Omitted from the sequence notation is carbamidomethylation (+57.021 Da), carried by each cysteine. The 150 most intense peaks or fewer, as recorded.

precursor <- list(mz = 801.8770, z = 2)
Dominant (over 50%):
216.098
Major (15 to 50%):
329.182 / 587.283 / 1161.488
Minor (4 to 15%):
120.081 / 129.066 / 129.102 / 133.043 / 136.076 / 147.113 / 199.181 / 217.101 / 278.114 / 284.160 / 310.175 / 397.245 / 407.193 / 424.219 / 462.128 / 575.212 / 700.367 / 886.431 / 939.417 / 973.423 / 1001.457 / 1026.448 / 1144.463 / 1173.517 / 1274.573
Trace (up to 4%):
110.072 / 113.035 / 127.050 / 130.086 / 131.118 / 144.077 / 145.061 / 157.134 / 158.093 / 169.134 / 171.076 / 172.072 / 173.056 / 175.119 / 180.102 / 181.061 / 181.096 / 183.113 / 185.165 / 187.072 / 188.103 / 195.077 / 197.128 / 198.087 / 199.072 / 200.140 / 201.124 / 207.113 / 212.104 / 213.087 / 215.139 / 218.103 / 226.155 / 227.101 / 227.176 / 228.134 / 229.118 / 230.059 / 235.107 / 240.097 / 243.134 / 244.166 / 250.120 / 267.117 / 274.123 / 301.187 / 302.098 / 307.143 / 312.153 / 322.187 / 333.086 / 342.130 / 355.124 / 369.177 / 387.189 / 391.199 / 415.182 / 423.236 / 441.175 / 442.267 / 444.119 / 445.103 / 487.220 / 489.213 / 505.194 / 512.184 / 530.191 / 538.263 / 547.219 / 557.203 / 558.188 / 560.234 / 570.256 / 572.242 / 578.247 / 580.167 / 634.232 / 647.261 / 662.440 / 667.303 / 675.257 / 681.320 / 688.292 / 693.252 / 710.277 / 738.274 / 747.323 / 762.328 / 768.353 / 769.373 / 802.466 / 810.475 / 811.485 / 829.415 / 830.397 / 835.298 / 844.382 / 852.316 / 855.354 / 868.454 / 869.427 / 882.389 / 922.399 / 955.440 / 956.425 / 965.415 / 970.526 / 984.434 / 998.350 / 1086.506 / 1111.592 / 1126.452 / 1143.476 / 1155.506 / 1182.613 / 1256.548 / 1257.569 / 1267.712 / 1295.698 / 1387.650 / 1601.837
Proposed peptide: TNLICN(deam)GEIYNYK
Certainty: 99%
PTMs: deamidation on N6; Elemental formula: C70H107N17O24S; Theoretical neutral mass: 1601.7396 Da; Precursor mass error: -0.1 ppm; Bonds covered: 11 of 12; Stretches of unproven order: T1-N2
Fragment assignments: y1-H2O 129.102 | y1-NH3 130.086 | imm(C(cam)) 133.043 | imm(Y) 136.076 | int. N(deam)G-CO 145.061 | y1 147.113 | int. N(deam)G 173.056 | int. GE 187.072 | a2 188.103 | b2-H2O 198.087 | b2-NH3 199.072 | int. LI-CO 199.181 | int. NL-CO 200.140 | int. EI-CO 215.139 | b2 216.098 | b2 iso1 217.101 | b2 iso2 218.103 | int. LI 227.176 | int. NL 228.134 | int. EI 243.134 | int. YN-CO 250.120 | int. IC 274.123 | int. YN 278.114 | a3 301.187 | int. N(deam)GE 302.098 | y2 310.175 | b3-NH3 312.153 | b3 329.182 | int. CN(deam)G 333.086 | int. IYN 391.199 | y3-NH3 407.193 | int. N(deam)GEI 415.182 | y3 424.219 | int. YNY 441.175 | b4 442.267 | int. CN(deam)GE 462.128 | y4-NH3 570.256 | y9-H2O^2 572.242 | y4 587.283 | y5 700.367 | y6 829.415 | y7 886.431 | y8-NH3 984.434 | y8 1001.457 | y9-H2O 1143.476 | y9-NH3 1144.463 | y9 1161.488 | y10 1274.573 | y11 1387.650

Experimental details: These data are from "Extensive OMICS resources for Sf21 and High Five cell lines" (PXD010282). The study covers Spodoptera frugiperda and Trichoplusia ni. Conditions of this sample: strain: Sf21; material: cells; extract: tryptic peptides, high pH reversed-phase prefractionated; method: MaxQuant Andromeda peak list, HCD FTMS. The protease here was trypsin. Fragment peaks have been charge-reduced to 1+ wherever their charge could be determined.